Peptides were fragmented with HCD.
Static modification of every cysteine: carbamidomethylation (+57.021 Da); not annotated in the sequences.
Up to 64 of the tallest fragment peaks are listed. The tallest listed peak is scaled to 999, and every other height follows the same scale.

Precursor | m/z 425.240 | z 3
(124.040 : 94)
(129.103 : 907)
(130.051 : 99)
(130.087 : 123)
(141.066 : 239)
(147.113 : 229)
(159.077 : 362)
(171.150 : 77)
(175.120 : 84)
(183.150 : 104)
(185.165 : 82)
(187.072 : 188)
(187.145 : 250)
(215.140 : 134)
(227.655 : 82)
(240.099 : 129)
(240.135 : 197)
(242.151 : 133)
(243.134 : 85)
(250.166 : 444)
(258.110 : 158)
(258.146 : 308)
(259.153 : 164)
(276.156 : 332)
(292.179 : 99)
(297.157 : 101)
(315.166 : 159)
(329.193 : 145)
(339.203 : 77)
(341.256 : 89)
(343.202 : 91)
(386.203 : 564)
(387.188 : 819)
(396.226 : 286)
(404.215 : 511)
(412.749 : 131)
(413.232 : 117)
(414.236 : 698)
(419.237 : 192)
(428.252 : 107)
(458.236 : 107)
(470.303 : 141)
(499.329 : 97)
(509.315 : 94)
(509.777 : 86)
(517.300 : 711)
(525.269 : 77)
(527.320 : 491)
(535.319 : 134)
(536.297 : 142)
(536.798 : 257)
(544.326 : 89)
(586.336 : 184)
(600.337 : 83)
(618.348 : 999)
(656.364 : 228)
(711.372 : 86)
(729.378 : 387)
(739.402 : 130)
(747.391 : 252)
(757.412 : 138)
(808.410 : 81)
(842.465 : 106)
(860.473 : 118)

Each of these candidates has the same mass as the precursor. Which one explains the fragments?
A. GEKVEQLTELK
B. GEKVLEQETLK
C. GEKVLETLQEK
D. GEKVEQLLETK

C

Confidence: confident
Fragment matches: y5 (618.35), y1-H2O (129.10), y3-NH3 (387.19), y4 (517.30), b4 (414.24), y3-H2O (386.20), y3 (404.22), b5 (527.32), y6-H2O (729.38), a2 (159.08), y2 (276.16), y2-H2O (258.15), b4-H2O (396.23), y6 (747.39), int. TL-CO (187.15), y1 (147.11), b6 (656.36), prec-H2O³⁺ (419.24), b2 (187.07), y4²⁺ (259.15), b3 (315.17), int. QE (258.11), int. EKVL (470.30), b7 (757.41), y9-H2O²⁺ (535.32), int. TL (215.14), int. LQ (242.15), b7-H2O (739.40), int. QE-H2O (240.10), y1-NH3 (130.09), y7 (860.47), y7-H2O (842.47), b3-H2O (297.16), a5 (499.33), b5-H2O (509.32), y9²⁺ (544.33), int. KVL (341.26), int. LE (243.13), y5-H2O (600.34)